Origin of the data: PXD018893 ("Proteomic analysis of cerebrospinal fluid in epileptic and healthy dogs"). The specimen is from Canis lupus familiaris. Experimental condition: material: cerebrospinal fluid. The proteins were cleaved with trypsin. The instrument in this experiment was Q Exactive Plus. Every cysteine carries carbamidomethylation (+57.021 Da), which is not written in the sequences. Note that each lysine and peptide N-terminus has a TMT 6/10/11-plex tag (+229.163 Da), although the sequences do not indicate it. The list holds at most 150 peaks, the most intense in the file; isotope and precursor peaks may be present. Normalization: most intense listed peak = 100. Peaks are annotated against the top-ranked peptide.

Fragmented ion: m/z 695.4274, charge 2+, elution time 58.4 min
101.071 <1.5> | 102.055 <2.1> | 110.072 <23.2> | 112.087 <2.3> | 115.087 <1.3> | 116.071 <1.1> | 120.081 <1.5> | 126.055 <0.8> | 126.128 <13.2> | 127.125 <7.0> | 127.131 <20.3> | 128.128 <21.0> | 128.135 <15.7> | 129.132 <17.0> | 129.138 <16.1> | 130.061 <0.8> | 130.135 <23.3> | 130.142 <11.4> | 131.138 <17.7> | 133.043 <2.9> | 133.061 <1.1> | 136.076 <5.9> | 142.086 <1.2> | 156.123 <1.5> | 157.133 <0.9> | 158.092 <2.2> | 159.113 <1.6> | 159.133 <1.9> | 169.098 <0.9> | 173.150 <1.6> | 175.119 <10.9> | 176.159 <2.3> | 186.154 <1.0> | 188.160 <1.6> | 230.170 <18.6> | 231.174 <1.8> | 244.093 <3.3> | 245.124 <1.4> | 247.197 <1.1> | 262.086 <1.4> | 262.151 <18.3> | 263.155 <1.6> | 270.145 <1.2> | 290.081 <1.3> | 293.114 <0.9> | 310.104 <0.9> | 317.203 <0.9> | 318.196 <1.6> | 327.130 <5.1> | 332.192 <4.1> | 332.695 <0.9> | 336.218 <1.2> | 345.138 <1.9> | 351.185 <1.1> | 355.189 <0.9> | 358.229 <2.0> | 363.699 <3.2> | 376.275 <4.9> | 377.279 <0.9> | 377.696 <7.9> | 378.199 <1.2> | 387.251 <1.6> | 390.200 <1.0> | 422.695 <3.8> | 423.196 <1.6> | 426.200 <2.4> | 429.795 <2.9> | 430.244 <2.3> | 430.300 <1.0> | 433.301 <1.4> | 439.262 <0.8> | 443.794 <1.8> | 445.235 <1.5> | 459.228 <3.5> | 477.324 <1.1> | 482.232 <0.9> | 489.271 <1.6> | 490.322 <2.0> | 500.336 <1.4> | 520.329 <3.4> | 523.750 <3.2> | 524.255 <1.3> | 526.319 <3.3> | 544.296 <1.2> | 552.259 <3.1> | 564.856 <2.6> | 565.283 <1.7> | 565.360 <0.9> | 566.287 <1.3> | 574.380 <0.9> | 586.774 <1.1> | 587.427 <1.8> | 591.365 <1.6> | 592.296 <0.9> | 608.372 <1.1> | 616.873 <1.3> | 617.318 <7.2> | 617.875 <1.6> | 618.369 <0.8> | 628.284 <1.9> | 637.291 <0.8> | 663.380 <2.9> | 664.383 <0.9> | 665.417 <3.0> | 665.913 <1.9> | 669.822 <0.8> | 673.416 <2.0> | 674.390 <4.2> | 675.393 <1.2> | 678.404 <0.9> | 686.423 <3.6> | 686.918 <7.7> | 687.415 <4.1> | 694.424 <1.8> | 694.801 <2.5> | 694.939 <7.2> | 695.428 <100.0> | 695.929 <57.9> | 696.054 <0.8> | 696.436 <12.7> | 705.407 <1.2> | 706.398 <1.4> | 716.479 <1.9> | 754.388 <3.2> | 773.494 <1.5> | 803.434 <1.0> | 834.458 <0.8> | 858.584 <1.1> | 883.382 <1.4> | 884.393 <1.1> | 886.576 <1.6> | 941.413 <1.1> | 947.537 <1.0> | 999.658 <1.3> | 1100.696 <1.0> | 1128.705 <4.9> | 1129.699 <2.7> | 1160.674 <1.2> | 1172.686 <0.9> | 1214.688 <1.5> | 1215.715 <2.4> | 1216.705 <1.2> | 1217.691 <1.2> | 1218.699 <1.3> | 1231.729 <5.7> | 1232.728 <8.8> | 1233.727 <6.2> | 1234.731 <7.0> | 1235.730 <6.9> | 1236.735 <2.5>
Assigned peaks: 102.06: imm E | 112.09: imm R-NH3 | 126.13: reporter ion | 127.13: reporter ion | 127.13: reporter ion | 128.13: reporter ion | 128.14: reporter ion | 129.13: reporter ion | 129.14: reporter ion | 130.14: reporter ion | 130.14: reporter ion | 131.14: reporter ion | 158.09: y1-NH3 | 175.12: y1 | 230.17: tag ion | 231.17: tag ion iso1 | 245.12: y2-NH3 | 262.15: y2 | 263.16: y2 iso1 | 443.79: b4^2 | 500.34: b5^2 | 564.86: b6^2 | 565.36: b6^2 iso1 | 587.43: b1 | 608.37: b7^2 | 674.39: y6 | 675.39: y6 iso1 | 686.42: parent-H2O^2 | 686.92: parent-NH3^2 | 687.42: parent-NH3^2 iso1 | 695.43: parent^2 | 695.93: parent^2 iso1 | 696.44: parent^2 iso2 | 716.48: b2 | 773.49: b3 | 803.43: y7 | 858.58: a4 | 886.58: b4 | 999.66: b5 | 1128.71: b6 | 1129.70: b6 iso1
Interpretation: KEGILESR
Conf.: 98%
Close rivals: none
Formula: C55[13C]8H110N14[15N]2O18 | Precursor mass error: +0.7 ppm | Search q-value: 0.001 | Organism: Canis lupus | Residues whose order the peaks leave open: none